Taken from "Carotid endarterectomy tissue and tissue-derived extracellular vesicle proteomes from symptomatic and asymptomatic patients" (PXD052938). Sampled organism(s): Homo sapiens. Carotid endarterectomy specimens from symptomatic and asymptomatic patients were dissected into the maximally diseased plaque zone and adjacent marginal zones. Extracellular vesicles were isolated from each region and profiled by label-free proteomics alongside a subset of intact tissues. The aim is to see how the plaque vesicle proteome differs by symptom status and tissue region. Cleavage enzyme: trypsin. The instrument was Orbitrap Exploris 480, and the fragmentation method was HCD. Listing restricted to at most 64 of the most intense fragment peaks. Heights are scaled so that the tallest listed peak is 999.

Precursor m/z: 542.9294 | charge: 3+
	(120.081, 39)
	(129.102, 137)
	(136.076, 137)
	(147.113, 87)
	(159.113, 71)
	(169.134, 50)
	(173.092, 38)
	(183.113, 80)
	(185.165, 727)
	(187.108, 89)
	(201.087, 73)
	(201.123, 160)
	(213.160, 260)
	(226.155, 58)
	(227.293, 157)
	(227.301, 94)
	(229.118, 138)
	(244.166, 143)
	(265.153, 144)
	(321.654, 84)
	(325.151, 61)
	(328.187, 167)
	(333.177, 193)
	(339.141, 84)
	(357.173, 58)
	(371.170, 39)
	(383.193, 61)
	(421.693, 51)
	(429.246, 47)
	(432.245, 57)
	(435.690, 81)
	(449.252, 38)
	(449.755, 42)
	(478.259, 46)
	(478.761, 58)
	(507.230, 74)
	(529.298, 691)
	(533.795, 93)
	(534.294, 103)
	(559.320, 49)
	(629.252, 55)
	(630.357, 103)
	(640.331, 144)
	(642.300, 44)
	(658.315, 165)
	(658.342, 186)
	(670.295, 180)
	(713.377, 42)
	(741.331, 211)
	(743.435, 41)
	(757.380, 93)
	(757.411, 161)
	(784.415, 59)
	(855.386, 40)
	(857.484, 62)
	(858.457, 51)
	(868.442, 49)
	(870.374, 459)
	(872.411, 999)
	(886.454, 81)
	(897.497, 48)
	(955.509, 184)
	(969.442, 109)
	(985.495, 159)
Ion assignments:
147.11 y1 +K
333.18 y3 +GE
432.25 y4 +V
529.30 y5 +P
265.15 y5^2
658.34 y6 +E
757.41 y7 +V
886.45 y8 +E
339.14 b4
507.23 b6 +PA
670.30 b7 +Y
741.33 b8 +A
371.17 b8^2
870.37 b9 +E
435.69 b9^2
969.44 b10 +V
129.10 y1-H2O
640.33 y6-H2O
868.44 y8-H2O
642.30 a7
383.19 internal EPVG
136.08 Imm-Y
Proposed sequence: GSGHPAYAEVEPVGEK (near certain)
Modified residues: none
Elemental formula: C71H107N19O25
Cleavages seen: 10 of 15
Protein match: Plexin domain-containing protein 2 (PLXDC2, Q6UX71)
Protein positions: 505-520
Taxon: Homo sapiens
Observed mass: 1625.766 Da
Probable co-eluting peptide: VLDVNDNAPK, charge 2, m/z 542.79; its peaks: b2 213.16, y2 244.17, b3 328.19, y4 429.25, y6 658.32, y7 757.38, y8 872.41, y9 985.50